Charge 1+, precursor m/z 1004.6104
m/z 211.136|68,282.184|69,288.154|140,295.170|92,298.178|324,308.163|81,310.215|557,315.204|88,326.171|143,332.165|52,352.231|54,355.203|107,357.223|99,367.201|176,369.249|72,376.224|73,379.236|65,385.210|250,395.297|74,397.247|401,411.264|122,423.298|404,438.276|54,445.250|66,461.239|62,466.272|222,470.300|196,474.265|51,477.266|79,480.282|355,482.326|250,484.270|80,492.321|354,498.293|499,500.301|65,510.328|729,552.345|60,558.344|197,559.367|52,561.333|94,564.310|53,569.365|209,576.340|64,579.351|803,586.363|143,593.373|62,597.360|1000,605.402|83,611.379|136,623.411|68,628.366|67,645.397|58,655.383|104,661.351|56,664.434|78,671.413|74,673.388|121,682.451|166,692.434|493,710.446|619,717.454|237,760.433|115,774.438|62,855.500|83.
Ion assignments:
295.170 y2 +YL
717.454 y6
288.154 b3 +SIS
385.210 b4 +P
498.293 b5 +I
597.360 b6 +V
710.446 b7 +L
367.201 b4-18
480.282 b5-18
579.351 b6-18
692.434 b7-18
855.500 b8-18
470.300 a5
569.365 a6
682.451 a7
298.178 int(ISP)
310.215 int(PIV)
376.224 int(VLY)
397.247 int(SPIV)
411.264 int(ISPI)
423.298 int(PIVL)
586.363 int(PIVLY)
Candidate sequences:
1. SISPIVLYL, probability 0.99
Mods: none
Precursor error: +7.7 ppm
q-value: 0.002
Species: Homo sapiens
Neutral mass: 1003.603 Da
Stretches of unproven order: S1-S3, Y8-L9

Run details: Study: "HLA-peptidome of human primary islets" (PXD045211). Organism: Homo sapiens. Islets lysed by bead beating in IGEPAL buffer; HLA-I complexes immunoprecipitated with W6/32 beads, peptides acid-eluted, 5 kDa filtered, C18 cleaned; nanoElute Aurora C18 60 min gradient on timsTOF SCP, DDA-PASEF. The workflow contained no protease digestion step. Acquisition instrument: timsTOF SCP.